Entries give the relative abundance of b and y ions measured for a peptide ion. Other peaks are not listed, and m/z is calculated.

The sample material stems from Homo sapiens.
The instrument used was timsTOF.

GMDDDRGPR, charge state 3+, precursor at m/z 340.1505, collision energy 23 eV
243.151(64) "y4(2+)" / 272.172(43) "y2" /
300.664(53) "y5(2+)" / 329.193(100) "y3" /
358.178(32) "y6(2+)" / 415.691(58) "y7(2+)" /
481.211(34) "y8(2+)" / 600.321(38) "y5" /
715.348(30) "y6"

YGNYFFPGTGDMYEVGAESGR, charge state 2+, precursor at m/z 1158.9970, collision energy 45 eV
576.274(33) "y6" / 645.267(63) "b5" /
792.335(100) "b6" / 1047.457(69) "b9" /
1104.479(90) "b10"

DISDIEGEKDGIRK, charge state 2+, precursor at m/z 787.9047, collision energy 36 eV
229.118(100) "b2" / 316.150(76) "b3" /
431.177(99) "b4" / 716.441(74) "y6" /
902.505(58) "y8" / 987.463(63) "b9" /
1031.548(73) "y9" / 1102.490(75) "b10" /
1272.595(66) "b12"

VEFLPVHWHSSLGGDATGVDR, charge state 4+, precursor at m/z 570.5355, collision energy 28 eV
376.187(67) "b3" / 389.214(28) "y3" /
446.236(100) "y4" / 489.271(43) "b4" /
547.283(52) "y5" / 586.324(62) "b5" /
616.814(49) "b10(2+)" / 618.321(36) "y6" /
660.330(43) "b11(2+)" / 716.872(31) "b12(2+)" /
729.342(44) "y14(2+)" / 733.348(60) "y7" /
773.894(56) "b14(2+)" / 790.369(27) "y8" /
797.871(59) "y15(2+)" / 831.407(34) "b15(2+)" /
847.390(60) "y9" / 866.926(77) "b16(2+)" /
895.932(52) "y17(2+)" / 960.474(29) "y10" /
1047.506(21) "y11"

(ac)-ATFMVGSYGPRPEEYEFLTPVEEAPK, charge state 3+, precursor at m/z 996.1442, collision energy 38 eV
244.166(22) "y2" / 315.203(24) "y3" /
362.171(48) "b3" / 385.208(23) "y7(2+)" /
435.732(58) "y8(2+)" / 444.245(35) "y4" /
492.274(55) "y9(2+)" / 493.212(69) "b4" /
565.808(35) "y10(2+)" / 573.288(33) "y5" /
592.280(100) "b5" / 605.290(34) "b11(2+)" /
649.301(19) "b6" / 672.356(12) "y6" /
718.337(21) "b13(2+)" / 736.333(13) "b7" /
769.409(87) "y7" / 776.383(19) "y13(2+)" /
864.390(41) "b15(2+)" / 870.457(75) "y8" /
889.430(72) "y15(2+)" / 899.397(28) "b8" /
928.912(53) "b16(2+)" / 956.418(14) "b9" /
983.541(37) "y9" / 1002.446(43) "b17(2+)" /
1016.007(35) "y17(2+)" / 1044.518(47) "y18(2+)" /
1058.988(25) "b18(2+)" / 1109.512(51) "b19(2+)" /
1126.050(42) "y19(2+)" / 1130.609(51) "y10" /
1169.566(19) "y20(2+)" / 1198.076(79) "y21(2+)" /
1209.572(14) "b11" / 1247.610(22) "y22(2+)" /
1259.652(22) "y11" / 1313.131(18) "y23(2+)" /
1336.615(22) "b23(2+)" / 1386.665(24) "y24(2+)" /
1437.189(25) "y25(2+)"

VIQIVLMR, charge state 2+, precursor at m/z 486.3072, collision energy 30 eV
213.160(42) "b2" / 306.159(30) "y2" /
341.218(43) "b3" / 419.243(43) "y3" /
454.302(31) "b4" / 518.312(49) "y4" /
553.371(52) "b5" / 631.396(74) "y5" /
759.455(100) "y6" / 872.539(51) "y7"

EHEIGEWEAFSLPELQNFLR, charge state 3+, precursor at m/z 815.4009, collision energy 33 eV
508.780(100) "y8(2+)" / 509.235(20) "b4" /
541.233(53) "b9(2+)" / 565.322(31) "y9(2+)" /
614.767(19) "b10(2+)" / 658.283(35) "b11(2+)" /
677.373(32) "y5" / 695.299(36) "b6" /
717.891(17) "y12(2+)" / 790.457(27) "y6" /
881.379(22) "b7" / 919.500(24) "y7" /
1016.552(71) "y8" / 1081.458(24) "b9" /
1216.668(27) "y10" / 1228.527(33) "b10" /
1315.559(36) "b11"

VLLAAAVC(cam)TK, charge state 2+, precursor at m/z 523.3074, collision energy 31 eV
213.160(22) "b2" / 248.160(17) "y2" /
326.244(36) "b3" / 397.281(8) "b4" /
408.191(20) "y3" / 468.318(13) "b5" /
507.260(68) "y4" / 578.297(60) "y5" /
638.424(7) "b7" / 649.334(45) "y6" /
720.371(86) "y7" / 798.454(13) "b8" /
833.455(100) "y8" / 899.502(7) "b9" /
946.539(5) "y9"

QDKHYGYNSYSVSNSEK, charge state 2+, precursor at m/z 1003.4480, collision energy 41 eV
276.155(54) "y2" / 372.188(65) "b3" /
509.247(100) "b4" / 564.262(55) "y5" /
672.310(69) "b5" / 729.331(66) "b6" /
750.363(48) "y7" / 892.395(30) "b7" /
1000.458(34) "y9" / 1006.438(77) "b8" /
1334.586(34) "y12"

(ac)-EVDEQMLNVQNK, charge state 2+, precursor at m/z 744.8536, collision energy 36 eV
261.156(17) "y2" / 271.129(17) "b2" /
386.156(17) "b3" / 389.214(58) "y3" /
488.283(40) "y4" / 515.198(48) "b4" /
602.326(100) "y5" / 643.257(15) "b5" /
715.410(55) "y6" / 774.297(39) "b6" /
846.450(36) "y7" / 887.382(13) "b7" /
974.509(57) "y8" / 1001.424(11) "b8" /
1100.493(10) "b9" / 1103.551(36) "y9" /
1218.578(14) "y10" / 1228.551(7) "b10"